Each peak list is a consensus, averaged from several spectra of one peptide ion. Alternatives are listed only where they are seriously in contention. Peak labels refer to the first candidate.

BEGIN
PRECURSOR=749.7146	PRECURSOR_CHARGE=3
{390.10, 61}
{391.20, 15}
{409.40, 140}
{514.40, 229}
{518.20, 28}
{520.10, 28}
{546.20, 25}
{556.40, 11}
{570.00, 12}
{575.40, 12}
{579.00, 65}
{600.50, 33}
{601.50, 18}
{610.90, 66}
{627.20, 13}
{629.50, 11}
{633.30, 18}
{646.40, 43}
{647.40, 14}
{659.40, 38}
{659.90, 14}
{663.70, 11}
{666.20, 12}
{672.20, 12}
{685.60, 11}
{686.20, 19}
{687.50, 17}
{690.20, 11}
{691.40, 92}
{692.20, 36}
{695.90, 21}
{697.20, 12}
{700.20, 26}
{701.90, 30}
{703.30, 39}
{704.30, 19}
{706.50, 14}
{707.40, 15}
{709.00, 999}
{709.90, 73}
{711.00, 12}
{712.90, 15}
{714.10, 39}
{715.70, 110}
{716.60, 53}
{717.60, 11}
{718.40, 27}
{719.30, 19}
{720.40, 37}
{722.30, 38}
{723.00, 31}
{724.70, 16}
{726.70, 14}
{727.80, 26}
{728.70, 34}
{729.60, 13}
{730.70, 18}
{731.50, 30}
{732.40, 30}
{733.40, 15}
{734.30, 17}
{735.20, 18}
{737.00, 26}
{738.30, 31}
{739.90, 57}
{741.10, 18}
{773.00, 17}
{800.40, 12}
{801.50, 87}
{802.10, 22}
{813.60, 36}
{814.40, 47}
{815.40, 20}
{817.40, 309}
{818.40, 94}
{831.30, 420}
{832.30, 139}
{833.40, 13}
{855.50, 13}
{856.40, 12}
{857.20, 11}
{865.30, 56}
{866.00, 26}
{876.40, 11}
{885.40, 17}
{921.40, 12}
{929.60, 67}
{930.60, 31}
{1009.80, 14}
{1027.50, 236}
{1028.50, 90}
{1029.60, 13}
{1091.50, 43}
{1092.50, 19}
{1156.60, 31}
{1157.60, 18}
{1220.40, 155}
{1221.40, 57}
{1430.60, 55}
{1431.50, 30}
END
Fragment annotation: 390.10 b3 | 391.20 b3 M+1 | 409.40 y7^2 | 514.40 y9^2 | 518.20 b4 | 520.10 y4 | 546.20 b9^2 | 610.90 b10^2 | 646.40 b5 | 647.40 b5 M+1 | 659.40 b11^2 | 703.30 b6 | 704.30 b6 M+1 | 709.00 y12^2 | 715.70 b12^2 | 720.40 y6 | 801.50 y14^2 | 817.40 y7 | 818.40 y7 M+1 | 831.30 b7 | 832.30 b7 M+1 | 865.30 y15^2 | 1027.50 y9 | 1028.50 y9 M+1 | 1091.50 b9 | 1092.50 b9 M+1 | 1156.60 y10 | 1157.60 y10 M+1 | 1220.40 b10 | 1221.40 b10 M+1 | 1430.60 b12 | 1431.50 b12 M+1
Call: LYLQQGQPYEPLPSLEESR - 99%
Formula: C101H155N25O33 | Calculated mass: 2246.1219 Da | Bond coverage: 11 of 18 | From protein: Nicotinate phosphoribosyltransferase (Naprt, Q6XQN1) | Residues: 476-494

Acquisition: Sample: Rattus norvegicus. The data were collected using CID fragmentation. Fragments were measured at unit resolution, so match them within 0.5 m/z.